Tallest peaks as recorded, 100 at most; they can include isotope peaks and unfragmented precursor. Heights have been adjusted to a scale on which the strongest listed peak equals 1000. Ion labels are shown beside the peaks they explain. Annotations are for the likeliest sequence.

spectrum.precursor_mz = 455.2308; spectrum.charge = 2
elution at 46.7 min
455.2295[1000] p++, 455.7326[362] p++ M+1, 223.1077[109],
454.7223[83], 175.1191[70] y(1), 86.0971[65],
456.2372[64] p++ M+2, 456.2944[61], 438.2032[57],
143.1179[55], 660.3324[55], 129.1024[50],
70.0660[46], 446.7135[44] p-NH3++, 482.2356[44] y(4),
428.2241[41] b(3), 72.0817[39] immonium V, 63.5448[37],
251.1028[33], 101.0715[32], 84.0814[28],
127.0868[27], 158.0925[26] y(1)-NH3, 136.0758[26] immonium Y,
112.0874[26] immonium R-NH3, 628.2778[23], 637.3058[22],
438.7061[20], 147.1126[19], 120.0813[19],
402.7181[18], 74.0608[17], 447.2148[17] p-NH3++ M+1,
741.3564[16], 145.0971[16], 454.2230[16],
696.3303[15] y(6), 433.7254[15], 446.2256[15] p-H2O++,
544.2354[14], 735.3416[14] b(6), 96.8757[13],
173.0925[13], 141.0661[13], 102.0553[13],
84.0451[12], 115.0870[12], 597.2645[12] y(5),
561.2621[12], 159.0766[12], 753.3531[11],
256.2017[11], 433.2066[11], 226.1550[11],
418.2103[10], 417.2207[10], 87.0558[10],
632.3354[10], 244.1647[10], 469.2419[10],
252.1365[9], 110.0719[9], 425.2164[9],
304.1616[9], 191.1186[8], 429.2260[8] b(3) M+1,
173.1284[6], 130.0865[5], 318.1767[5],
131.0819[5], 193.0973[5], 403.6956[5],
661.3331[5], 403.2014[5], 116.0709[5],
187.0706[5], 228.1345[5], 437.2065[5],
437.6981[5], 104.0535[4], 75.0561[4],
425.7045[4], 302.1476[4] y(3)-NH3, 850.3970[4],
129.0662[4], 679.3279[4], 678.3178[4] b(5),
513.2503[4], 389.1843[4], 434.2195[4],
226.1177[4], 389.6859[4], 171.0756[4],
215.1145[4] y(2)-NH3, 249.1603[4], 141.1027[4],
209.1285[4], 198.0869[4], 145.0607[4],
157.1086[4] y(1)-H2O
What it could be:
* [Carbamidomethyl]-RVDYSGR (prob. 50%)
* anything else (prob. 50%)

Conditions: Digestion was done with trypsin. Recorded with HCD fragmentation (instrument: Q Exactive).